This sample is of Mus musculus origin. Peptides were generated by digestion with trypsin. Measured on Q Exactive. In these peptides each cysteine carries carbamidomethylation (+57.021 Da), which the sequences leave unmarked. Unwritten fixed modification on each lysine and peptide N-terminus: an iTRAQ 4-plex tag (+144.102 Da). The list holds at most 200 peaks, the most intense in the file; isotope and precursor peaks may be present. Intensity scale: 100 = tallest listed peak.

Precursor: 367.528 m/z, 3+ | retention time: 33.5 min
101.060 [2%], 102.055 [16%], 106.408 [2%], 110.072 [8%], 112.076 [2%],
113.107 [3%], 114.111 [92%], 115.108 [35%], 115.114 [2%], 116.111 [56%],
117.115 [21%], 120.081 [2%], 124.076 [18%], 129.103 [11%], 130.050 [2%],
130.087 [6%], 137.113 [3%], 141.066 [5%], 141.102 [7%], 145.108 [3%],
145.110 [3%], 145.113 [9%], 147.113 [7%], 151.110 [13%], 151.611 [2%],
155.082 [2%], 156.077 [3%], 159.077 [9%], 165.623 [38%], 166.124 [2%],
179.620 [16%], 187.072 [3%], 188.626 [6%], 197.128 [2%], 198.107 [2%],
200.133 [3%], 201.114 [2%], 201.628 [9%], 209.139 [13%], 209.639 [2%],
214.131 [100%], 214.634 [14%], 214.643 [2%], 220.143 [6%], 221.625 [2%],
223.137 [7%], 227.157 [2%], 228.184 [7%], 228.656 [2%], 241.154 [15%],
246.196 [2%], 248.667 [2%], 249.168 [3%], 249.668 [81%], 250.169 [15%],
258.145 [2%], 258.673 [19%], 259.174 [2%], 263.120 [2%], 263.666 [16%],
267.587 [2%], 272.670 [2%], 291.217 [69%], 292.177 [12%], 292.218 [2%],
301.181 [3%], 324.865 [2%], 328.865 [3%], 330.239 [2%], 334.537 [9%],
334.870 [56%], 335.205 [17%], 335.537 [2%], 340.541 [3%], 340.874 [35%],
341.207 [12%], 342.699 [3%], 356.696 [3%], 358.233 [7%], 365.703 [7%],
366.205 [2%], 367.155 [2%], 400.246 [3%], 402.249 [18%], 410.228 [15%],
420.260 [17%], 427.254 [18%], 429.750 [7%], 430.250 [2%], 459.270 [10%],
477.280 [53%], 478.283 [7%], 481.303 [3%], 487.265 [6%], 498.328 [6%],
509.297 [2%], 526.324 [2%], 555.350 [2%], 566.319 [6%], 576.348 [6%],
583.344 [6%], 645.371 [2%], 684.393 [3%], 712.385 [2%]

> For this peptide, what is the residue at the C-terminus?
K, lysine.

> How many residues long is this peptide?
Residues: 7.

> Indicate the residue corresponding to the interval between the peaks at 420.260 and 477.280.
Peak-to-peak difference 57.020; matches glycine (G), residue mass 57.021.

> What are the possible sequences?
* RGS(+79.97)VGEK | 0.99

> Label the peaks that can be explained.
291.217 [y(1)], 420.260 [y(2)], 477.280 [y(3)], 576.348 [y(4)], 151.110 [b(1)(2+)], 358.233 [b(2)], 179.620 [b(2)(2+)], 263.120 [b(3)(2+)], 402.249 [y(2)-H2O], 201.628 [y(2)-H2O(2+)], 459.270 [y(3)-H2O], 645.371 [y(5)-H3PO4], 427.254 [b(3)-H3PO4], 214.131 [b(3)-H3PO4(2+)], 526.324 [b(4)-H3PO4], 263.666 [b(4)-H3PO4(2+)], 583.344 [b(5)-H3PO4], 292.177 [b(5)-H3PO4(2+)], 712.385 [b(6)-H3PO4], 356.696 [b(6)-H3PO4(2+)], 330.239 [a(2)], 334.870 [p-H3PO4(3+)], 159.077 [internal GE-CO], 187.072 [internal GE], 102.055 [imm E], 145.110 [intact tag], 114.111 [tag reporter], 115.108 [tag reporter], 115.114 [tag reporter], 116.111 [tag reporter], 117.115 [tag reporter], 151.611 [b(1)(2+) M+1], 214.634 [b(3)-H3PO4(2+) M+1], 292.218 [y(1) M+1], 335.205 [p-H3PO4(3+) M+1], 335.537 [p-H3PO4(3+) M+2], 478.283 [y(3) M+1]